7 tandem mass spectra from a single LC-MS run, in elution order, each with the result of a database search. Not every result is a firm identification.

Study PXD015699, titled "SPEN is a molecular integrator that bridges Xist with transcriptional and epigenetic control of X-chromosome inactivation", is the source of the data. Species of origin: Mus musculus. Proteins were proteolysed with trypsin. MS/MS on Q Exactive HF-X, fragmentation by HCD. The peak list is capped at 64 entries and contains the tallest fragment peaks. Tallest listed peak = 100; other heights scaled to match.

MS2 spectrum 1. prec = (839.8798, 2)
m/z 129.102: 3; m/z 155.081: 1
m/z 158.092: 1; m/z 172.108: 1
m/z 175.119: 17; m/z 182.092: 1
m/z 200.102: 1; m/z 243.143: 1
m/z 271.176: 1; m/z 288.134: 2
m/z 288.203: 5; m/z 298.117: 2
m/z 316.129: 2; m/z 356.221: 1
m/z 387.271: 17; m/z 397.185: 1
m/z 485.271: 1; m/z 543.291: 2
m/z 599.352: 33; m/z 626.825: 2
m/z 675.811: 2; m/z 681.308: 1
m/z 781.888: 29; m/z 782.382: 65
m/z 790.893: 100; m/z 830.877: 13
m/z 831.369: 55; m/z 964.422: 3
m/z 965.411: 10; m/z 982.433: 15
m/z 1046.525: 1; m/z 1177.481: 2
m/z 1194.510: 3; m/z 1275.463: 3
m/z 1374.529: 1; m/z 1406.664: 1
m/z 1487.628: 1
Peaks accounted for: y1-NH3 = 158.09 | a2 = 172.11 | y1 = 175.12 | b2-H2O = 182.09 | b2 = 200.10 | y2-NH3 = 271.18 | y2 = 288.20 | y3 = 387.27 | y4-NH3 = 485.27 | y5 = 599.35 | y12-H3PO4++ = 626.83 | y12++ = 675.81 | precursor-H3PO4++ = 790.89 | precursor-H2O++ = 830.88 | precursor-NH3++ = 831.37 | b10-H3PO4 = 982.43 | b12-H3PO4 = 1194.51 | b12-NH3 = 1275.46 | b13-NH3 = 1374.53 | b14-H3PO4 = 1406.66 | b14-NH3 = 1487.63
Sequences that fit:
1. QAENGERAGS(ph)PDVLR: 95%
Calculated monoisotopic mass: 1677.7472 Da

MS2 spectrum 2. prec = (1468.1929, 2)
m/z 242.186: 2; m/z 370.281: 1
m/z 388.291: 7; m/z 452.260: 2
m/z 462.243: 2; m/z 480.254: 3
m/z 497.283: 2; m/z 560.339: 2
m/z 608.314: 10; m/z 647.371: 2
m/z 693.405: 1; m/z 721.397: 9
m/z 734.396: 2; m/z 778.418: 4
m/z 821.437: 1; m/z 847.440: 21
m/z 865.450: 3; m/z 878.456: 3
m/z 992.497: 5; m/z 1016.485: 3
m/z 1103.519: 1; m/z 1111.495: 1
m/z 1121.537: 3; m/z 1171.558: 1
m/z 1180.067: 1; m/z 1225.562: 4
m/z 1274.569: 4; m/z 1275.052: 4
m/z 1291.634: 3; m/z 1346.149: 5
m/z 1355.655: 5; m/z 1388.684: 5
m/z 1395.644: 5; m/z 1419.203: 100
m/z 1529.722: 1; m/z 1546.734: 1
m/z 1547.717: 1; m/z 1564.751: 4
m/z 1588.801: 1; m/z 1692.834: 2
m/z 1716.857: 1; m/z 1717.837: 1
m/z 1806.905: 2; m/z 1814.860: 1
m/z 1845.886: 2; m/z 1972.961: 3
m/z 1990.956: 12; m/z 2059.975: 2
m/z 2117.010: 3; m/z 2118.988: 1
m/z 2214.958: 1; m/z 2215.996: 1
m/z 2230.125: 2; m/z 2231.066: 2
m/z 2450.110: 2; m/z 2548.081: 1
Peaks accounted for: LK internal = 242.19 | y3-H2O = 370.28 | y3 = 388.29 | a5 = 452.26 | b5-H2O = 462.24 | b5 = 480.25 | y5 = 560.34 | b6 = 608.31 | y6 = 647.37 | a7 = 693.41 | b7 = 721.40 | y7 = 734.40 | b8 = 778.42 | y8 = 821.44 | b9-H3PO4 = 847.44 | y9 = 878.46 | y10 = 992.50 | y11-H2O = 1103.52 | b11-H2O = 1111.50 | y11 = 1121.54 | b25-H3PO4++ = 1225.56 | y25-H3PO4++ = 1291.63 | b27-H3PO4++ = 1346.15 | b14-H3PO4 = 1388.68 | precursor-H3PO4++ = 1419.20 | y15-H2O = 1546.73 | y15-NH3 = 1547.72 | y15 = 1564.75 | b16-H3PO4 = 1588.80 | y16 = 1692.83 | b17-H3PO4 = 1716.86 | b17 = 1814.86 | b18-H3PO4 = 1845.89 | y19-H2O = 1972.96 | y19 = 1990.96 | y20-H3PO4 = 2059.98 | y21-H3PO4 = 2117.01 | y21 = 2214.96 | b25-H3PO4 = 2450.11 | b25 = 2548.08
Sequences that fit:
1. AALSHQLGS(ph)PSNKDSLQENGSSSGDLKK: 85%
2. AALSHQLGSPS(ph)NKDSLQENGSSSGDLKK: 15%
Calculated monoisotopic mass: 2934.3720 Da

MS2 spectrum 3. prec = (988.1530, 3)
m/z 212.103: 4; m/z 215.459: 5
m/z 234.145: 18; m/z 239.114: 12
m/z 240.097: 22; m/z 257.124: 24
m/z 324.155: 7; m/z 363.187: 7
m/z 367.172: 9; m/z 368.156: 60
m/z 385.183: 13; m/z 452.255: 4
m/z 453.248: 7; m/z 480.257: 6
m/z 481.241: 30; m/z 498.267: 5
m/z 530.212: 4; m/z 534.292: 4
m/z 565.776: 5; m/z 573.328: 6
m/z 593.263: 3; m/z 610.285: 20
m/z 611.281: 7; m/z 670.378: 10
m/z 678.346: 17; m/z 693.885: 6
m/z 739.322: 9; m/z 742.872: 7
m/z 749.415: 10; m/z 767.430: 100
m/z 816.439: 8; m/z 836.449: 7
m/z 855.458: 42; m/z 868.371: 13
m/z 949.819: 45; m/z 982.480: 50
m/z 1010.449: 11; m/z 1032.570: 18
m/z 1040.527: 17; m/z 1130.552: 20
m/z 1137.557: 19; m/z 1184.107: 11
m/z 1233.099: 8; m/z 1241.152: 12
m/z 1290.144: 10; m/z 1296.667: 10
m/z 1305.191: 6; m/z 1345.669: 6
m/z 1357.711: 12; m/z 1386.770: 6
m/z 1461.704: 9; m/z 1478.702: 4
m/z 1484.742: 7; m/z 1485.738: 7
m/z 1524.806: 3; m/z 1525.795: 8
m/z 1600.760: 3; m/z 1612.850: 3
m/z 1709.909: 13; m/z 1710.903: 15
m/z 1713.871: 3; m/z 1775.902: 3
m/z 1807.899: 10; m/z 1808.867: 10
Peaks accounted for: y2 = 234.15 | b2-H2O = 239.11 | b2-NH3 = 240.10 | b2 = 257.12 | PPE internal = 324.16 | y3 = 363.19 | b3-H2O = 367.17 | b3-NH3 = 368.16 | b3 = 385.18 | b4-H2O = 480.26 | b4-NH3 = 481.24 | b4 = 498.27 | PPPIE internal = 534.29 | y10++ = 565.78 | y5 = 573.33 | b5-NH3 = 610.29 | y6 = 670.38 | PPEPEK internal = 678.35 | y13-H3PO4++ = 693.89 | b6-NH3 = 739.32 | y13++ = 742.87 | y7-H2O = 749.42 | y7 = 767.43 | y8-H3PO4 = 836.45 | y16-H3PO4++ = 855.46 | b7-NH3 = 868.37 | precursor-NH3+++ = 982.48 | b9-NH3 = 1010.45 | y10-H3PO4 = 1032.57 | y10 = 1130.55 | b10-H2O = 1137.56 | y22-H3PO4++ = 1184.11 | y22++ = 1233.10 | y13-H3PO4 = 1386.77 | b13 = 1478.70 | y13 = 1484.74 | y13 M+1 = 1485.74 | y15-H3PO4 = 1612.85 | y16-H3PO4 = 1709.91 | y16-H3PO4 M+1 = 1710.90 | y16 = 1807.90
Sequences that fit:
1. QQQLEEEAAKPPEPEKPVS(ph)PPPIESK: 99%
Calculated monoisotopic mass: 2961.4372 Da

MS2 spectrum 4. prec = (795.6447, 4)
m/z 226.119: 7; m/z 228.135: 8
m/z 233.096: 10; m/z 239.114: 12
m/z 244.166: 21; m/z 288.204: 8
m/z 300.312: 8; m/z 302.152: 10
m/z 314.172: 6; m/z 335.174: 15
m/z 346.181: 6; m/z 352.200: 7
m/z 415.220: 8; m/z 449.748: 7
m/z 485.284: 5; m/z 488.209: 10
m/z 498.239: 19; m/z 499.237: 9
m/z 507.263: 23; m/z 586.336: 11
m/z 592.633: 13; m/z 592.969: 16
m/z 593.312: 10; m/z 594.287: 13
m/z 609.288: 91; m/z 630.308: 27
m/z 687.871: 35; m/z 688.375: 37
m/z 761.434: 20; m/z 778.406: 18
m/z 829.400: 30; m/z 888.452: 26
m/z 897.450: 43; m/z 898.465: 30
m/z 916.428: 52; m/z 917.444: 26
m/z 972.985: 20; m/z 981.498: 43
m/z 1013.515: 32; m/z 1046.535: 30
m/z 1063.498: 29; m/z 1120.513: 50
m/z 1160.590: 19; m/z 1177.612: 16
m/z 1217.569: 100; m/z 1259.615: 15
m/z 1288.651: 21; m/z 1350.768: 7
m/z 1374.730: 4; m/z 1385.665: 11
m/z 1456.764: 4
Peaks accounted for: APG internal = 226.12 | PGF internal = 302.15 | y3 = 335.17 | b7++ = 449.75 | y4 = 498.24 | b8++ = 507.26 | y11++ = 609.29 | b6 = 761.43 | y7 = 829.40 | b15-H2O++ = 888.45 | b15++ = 897.45 | y8 = 916.43 | b17-NH3++ = 972.99 | b17++ = 981.50 | b8 = 1013.52 | y9 = 1063.50 | y10 = 1120.51 | b9 = 1160.59 | y11 = 1217.57 | y13 = 1385.67
Sequences that fit:
1. LRTIYNHDFKPSYGTPAPGFSSMLYGMK as its M+1 isotope: 90%
Calculated monoisotopic mass: 3177.5416 Da

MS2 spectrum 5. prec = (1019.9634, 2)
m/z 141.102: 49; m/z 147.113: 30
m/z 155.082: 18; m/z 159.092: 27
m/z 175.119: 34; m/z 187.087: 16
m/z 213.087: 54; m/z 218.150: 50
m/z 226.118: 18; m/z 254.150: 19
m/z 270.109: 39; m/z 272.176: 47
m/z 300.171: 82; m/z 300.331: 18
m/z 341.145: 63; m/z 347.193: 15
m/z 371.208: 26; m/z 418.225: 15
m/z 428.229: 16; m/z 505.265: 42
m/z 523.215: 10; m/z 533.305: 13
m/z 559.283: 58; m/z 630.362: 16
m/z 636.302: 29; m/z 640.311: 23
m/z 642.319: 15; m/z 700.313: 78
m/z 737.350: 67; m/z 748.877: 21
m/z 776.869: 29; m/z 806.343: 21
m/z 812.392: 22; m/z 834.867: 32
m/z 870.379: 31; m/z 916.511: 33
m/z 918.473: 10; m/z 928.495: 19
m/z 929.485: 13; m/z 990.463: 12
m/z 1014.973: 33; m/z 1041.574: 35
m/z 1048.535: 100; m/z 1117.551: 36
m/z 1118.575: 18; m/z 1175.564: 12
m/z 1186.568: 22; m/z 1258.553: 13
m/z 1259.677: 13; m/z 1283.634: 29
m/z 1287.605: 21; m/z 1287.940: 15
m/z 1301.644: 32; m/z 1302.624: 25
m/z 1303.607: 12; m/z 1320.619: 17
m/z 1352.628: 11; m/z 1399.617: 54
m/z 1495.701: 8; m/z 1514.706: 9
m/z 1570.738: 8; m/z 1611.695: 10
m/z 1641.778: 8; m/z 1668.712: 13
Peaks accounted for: y1 = 147.11 | GP internal = 155.08 | imm. W = 159.09 | PD internal = 213.09 | y2 = 218.15 | AGP internal = 226.12 | GPD internal = 270.11 | a2 = 272.18 | b2 = 300.17 | AGPD internal = 341.15 | y3 = 347.19 | b3 = 371.21 | y4 = 418.23 | b4 = 428.23 | y5 = 505.27 | y11-H3PO4++ = 559.28 | y6 = 636.30 | b6 = 640.31 | y13++ = 700.31 | y15++ = 806.34 | y16++ = 834.87 | y17++ = 870.38 | b10-H3PO4 = 990.46 | y10 = 1048.54 | y11-H3PO4 = 1117.55 | y13-H3PO4 = 1301.64 | y13 = 1399.62 | y16-H3PO4 = 1570.74 | y15 = 1611.70 | y17-H3PO4 = 1641.78 | y16 = 1668.71
Sequences that fit:
1. LWAGPDPSS(ph)PTLTMSAEAK: 98%
Calculated monoisotopic mass: 2037.9119 Da

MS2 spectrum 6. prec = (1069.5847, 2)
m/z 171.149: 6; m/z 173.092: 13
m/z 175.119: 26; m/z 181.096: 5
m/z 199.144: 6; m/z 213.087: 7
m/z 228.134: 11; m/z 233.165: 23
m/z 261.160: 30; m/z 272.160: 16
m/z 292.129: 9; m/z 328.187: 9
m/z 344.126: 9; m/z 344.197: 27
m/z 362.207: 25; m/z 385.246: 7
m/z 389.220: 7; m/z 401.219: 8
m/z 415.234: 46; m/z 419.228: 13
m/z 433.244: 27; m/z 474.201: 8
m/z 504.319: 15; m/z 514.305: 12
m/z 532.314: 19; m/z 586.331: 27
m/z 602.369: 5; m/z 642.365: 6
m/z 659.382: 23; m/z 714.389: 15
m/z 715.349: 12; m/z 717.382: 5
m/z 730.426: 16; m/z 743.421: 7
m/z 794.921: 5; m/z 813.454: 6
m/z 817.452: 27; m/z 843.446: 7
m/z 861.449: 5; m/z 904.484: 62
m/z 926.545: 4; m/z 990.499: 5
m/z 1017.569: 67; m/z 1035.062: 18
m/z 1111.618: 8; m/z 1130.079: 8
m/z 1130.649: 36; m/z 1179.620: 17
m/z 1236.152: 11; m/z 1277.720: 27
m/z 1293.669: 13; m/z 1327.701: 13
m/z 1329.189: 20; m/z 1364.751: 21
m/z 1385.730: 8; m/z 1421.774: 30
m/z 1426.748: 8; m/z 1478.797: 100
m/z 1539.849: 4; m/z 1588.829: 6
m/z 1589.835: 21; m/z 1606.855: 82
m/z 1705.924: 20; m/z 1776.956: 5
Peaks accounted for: TA internal = 173.09 | y1 = 175.12 | VQ internal = 228.13 | a2 = 233.17 | b2 = 261.16 | TAV internal = 272.16 | GSF internal = 292.13 | b3-H2O = 344.20 | b3 = 362.21 | LTAV internal = 385.25 | b4-H2O = 415.23 | b4 = 433.24 | a5 = 504.32 | b5-H2O = 514.31 | b5 = 532.31 | b6-H2O = 642.37 | y6 = 659.38 | y7 = 730.43 | y16-H2O++ = 794.92 | y8 = 817.45 | b9 = 861.45 | y9 = 904.48 | b10-H2O = 990.50 | y10 = 1017.57 | y11 = 1130.65 | y12 = 1277.72 | y13 = 1364.75 | y14 = 1421.77 | y15 = 1478.80 | y16-NH3 = 1589.84 | y16 = 1606.86 | y17 = 1705.92 | y18 = 1776.96
Sequences that fit:
1. FLTAVQGGSFILSSAGSQLVR: 75%

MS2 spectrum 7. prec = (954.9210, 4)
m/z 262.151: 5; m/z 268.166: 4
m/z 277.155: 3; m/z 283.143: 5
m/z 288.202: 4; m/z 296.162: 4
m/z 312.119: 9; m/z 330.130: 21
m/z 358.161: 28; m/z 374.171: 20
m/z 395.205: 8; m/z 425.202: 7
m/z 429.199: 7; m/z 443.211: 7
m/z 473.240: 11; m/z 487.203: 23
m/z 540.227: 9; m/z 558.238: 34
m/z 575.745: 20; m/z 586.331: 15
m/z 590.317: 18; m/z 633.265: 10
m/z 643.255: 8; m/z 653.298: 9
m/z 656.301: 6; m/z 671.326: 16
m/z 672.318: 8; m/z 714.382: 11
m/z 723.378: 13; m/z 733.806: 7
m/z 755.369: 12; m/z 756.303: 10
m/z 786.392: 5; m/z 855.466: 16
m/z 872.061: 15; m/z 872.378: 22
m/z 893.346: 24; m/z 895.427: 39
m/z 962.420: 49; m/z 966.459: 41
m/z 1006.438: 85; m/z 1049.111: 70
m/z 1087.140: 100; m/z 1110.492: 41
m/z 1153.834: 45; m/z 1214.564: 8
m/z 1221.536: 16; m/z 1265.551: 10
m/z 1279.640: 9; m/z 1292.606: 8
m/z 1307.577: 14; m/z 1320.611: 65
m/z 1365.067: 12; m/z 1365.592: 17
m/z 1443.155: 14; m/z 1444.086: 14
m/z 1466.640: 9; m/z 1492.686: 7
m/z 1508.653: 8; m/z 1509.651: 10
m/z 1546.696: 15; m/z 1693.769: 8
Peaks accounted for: EEA-H2O internal = 312.12 | EEA internal = 330.13 | b3 = 358.16 | y3 = 395.21 | LEEA internal = 443.21 | b4 = 487.20 | b5-H2O = 540.23 | b5 = 558.24 | y9++ = 575.75 | y10++ = 633.27 | y5 = 653.30 | b6 = 671.33 | y6 = 756.30 | y21+++ = 872.06 | y7 = 893.35 | y24+++ = 962.42 | y26+++ = 1049.11 | y28+++ = 1110.49 | y21++ = 1307.58 | y22++ = 1365.07 | y24++ = 1443.16 | y25++ = 1508.65
Sequences that fit:
1. DLEEALEMGVDWSLREGYAWAEDKEHCEEYGR as its M+1 isotope: 90%
Calculated monoisotopic mass: 3814.6516 Da